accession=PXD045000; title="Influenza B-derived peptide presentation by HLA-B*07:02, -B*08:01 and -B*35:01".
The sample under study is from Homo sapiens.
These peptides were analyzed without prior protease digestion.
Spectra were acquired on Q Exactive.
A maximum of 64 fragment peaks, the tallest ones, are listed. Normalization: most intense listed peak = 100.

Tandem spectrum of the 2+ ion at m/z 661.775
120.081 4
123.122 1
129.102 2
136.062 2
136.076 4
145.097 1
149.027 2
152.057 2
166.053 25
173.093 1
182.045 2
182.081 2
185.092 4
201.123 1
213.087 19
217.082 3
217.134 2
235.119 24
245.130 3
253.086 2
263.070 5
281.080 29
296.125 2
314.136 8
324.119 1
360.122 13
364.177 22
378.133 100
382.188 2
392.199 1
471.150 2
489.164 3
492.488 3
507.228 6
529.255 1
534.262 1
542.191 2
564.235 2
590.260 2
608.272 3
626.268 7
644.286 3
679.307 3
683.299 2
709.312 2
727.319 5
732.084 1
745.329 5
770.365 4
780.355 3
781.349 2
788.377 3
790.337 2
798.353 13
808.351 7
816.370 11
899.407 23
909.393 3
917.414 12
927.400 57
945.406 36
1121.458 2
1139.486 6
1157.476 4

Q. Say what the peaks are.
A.
* 378.133 = y3
* 927.400 = b8-H2O
* 945.406 = b8
* 281.080 = y2
* 166.053 = y1
* 235.119 = b2
* 364.177 = b3-H2O
* 213.087 = internal-PD
* 360.122 = y3-H2O
* 798.353 = b7-H2O
* 917.414 = a8
* 816.370 = b7
* 314.136 = y3-CH4SO
* 626.268 = b5-H2O
* 1139.486 = b10-H2O
* 263.070 = y2-H2O
* 727.319 = b6-H2O
* 745.329 = b6
* 185.092 = internal-PD-CO
* 120.081 = Imm-F
* 217.082 = y2-CH4SO
* 788.377 = a7
* 245.130 = internal-PF
* 679.307 = internal-PFFDTA
* 489.164 = y4-H2O
* 608.272 = internal-PFFDT
* 644.286 = b5
* 217.134 = internal-PF-CO
* 382.188 = b3
* 173.093 = internal-TA
* 392.199 = internal-PFF
* 529.255 = b4
* 145.097 = internal-TA-CO

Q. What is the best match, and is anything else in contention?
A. HPFFDTAEPDM(ox)
Certainty: very strong

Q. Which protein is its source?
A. Integrator complex subunit 4 (INTS4, Q96HW7), residues 529 to 539.